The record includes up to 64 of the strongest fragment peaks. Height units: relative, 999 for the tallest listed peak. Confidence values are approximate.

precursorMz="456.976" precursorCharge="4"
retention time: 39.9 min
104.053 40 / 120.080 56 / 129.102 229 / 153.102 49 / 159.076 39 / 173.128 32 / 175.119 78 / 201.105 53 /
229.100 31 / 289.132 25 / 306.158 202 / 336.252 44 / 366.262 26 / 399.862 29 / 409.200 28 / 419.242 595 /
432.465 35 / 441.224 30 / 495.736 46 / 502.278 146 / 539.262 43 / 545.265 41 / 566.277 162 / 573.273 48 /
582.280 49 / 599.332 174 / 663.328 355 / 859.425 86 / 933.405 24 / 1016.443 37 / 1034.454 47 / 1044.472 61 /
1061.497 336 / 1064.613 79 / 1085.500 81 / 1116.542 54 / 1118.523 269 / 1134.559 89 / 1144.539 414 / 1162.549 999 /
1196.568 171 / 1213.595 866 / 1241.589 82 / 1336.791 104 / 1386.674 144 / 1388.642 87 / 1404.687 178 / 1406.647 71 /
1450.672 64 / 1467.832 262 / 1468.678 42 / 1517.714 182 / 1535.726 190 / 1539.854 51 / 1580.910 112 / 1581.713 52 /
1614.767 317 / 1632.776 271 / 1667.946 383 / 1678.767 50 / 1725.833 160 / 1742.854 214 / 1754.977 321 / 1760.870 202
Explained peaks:
immonium M	104.053
y1	175.119
int. PM-CO	201.105
int. PM	229.100
y2-NH3	289.132
y2	306.158
y3	419.242
b8²⁺	495.736
y4-CH4SO	502.278
y4	566.277
y5-CH4SO	599.332
y5	663.328
b7	859.425
b9-NH3	1044.472
b9	1061.497
a10	1134.559
b10-H2O	1144.539
b10	1162.549
b11-H2O	1241.589
y12-CH4SO	1404.687
b12	1406.647
y12-H2O	1450.672
y12	1468.678
y13-CH4SO	1535.726
y13-H2O	1581.713
y14-CH4SO	1632.776
y14-H2O	1678.767
Proposed peptide: KPMSQMRMATPM[+15.9949]LMR
Match confidence: firm
Chemical formula: C74H133N23O20S5 | Explained intensity: 50% | Cleavages seen: 9 of 14 | Observed mass: 1823.875 Da

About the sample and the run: Organism(s): Bos taurus. The samples were not digested with a protease.